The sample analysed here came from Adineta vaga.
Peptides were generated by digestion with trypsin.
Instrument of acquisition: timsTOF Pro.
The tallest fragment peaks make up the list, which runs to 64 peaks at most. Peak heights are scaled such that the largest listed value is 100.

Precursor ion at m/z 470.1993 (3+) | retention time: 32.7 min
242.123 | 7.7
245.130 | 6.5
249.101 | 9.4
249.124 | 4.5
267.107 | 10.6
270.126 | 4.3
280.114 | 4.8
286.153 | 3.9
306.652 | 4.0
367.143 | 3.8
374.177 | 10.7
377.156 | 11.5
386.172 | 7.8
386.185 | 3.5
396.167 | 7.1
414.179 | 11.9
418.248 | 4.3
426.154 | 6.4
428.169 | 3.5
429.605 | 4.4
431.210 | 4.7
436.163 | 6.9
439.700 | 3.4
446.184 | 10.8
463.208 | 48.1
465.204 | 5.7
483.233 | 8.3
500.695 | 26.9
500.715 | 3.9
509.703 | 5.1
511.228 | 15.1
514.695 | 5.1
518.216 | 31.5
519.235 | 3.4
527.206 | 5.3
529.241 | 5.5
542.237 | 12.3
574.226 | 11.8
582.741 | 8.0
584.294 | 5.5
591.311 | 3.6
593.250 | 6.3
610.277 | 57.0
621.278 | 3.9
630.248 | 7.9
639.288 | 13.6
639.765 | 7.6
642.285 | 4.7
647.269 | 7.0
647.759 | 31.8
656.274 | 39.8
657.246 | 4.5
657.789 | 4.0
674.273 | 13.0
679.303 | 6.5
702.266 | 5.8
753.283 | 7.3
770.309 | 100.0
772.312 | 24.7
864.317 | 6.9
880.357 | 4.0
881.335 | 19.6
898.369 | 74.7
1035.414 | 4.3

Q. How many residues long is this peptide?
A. A total of 10 residues.

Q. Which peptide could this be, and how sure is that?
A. PFEHQC[Carbamidomethyl]FC[Carbamidomethyl]QR (99%)

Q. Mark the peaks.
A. 770.309: y5; 898.369: y6; 610.277: y4; 463.208: y3; 656.274: y9^2; 647.759: y9-NH3^2; 518.216: y7^2; 881.335: y6-NH3; 511.228: b4; 639.288: b5; 542.237: FEHQ internal; 414.179: FEH internal; 574.226: y8-NH3^2; 446.184: y3-NH3; 374.177: b3; 267.107: EH internal; 249.101: EH-H2O internal; 483.233: a4; 582.741: y8^2; 753.283: y5-NH3; 396.167: FEH-H2O internal; 647.269: y9-H2O^2; 436.163: QC[Carbamidomethyl]F internal; 245.130: b2; 426.154: HQC[Carbamidomethyl] internal; 593.250: y4-NH3; 509.703: y7-NH3^2; 1035.414: y7; 286.153: y2-NH3; 621.278: b5-H2O